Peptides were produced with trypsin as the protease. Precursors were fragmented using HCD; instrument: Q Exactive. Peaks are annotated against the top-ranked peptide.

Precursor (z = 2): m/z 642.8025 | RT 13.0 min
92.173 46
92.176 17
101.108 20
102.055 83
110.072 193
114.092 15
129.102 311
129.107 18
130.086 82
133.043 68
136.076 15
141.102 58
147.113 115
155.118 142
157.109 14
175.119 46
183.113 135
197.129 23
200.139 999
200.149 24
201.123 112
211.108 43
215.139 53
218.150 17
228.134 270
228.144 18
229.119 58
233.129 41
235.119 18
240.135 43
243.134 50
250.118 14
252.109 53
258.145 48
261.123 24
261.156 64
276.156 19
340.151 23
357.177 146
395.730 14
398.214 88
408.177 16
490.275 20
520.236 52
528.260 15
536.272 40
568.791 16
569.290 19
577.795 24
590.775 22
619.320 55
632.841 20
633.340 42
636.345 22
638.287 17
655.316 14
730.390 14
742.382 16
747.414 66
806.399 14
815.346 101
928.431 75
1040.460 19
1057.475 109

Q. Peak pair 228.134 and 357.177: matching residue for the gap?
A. A gap of 129.043 fits glutamate (E), residue mass 129.043.

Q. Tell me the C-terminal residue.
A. The residue is lysine (K).

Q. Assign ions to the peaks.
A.
147.11: y1 +K
261.16: y2 +N
398.21: y3 +H
655.32: y5 +QE
815.35: y6 +C[+57.0215]
408.18: y6(2+)
928.43: y7 +L
1057.48: y8 +E
228.13: b2 +NI
357.18: b3 +E
129.10: y1-H2O
130.09: y1-NH3
638.29: y5-NH3
520.24: y8-H2O(2+)
211.11: b2-NH3
340.15: b3-NH3
200.14: a2
215.14: int(IE-CO)
243.13: int(IE)
252.11: int(HN)
101.11: imm(K)
102.06: imm(E)
110.07: imm(H)
133.04: imm(C(cam))

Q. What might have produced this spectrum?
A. NIELC[+57.0215]QEHNK
Estimated probability: 99%

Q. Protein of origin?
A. 4-hydroxy-tetrahydrodipicolinate reductase (dapB, B6ENC8), residues 84 to 93.

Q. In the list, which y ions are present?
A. y1, y2, y3, y5, y6, y7 and y8.

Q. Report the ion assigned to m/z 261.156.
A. You are looking at y2 at m/z 261.156, which corresponds to the last 2 residues (NK), charge 1+.